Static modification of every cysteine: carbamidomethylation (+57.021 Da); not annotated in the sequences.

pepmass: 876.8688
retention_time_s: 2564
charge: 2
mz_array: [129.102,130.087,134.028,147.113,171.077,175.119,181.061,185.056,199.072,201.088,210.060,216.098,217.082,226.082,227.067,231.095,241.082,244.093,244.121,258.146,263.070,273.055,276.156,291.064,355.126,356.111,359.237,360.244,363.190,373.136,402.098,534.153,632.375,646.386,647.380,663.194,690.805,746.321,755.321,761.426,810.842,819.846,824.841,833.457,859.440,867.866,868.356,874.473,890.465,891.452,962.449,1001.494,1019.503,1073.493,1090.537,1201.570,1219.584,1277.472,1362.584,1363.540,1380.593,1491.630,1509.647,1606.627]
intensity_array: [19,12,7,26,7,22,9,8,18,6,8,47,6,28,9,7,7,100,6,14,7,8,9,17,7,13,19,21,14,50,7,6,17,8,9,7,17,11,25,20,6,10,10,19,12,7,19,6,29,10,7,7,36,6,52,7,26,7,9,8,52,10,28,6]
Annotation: no assignments
Putative IDs: none found

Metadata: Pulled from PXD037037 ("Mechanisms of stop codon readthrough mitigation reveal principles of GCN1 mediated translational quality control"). Species in the dataset: Caenorhabditis elegans and Homo sapiens. Cleavage enzyme: trypsin. Measured on Q Exactive HF (HCD).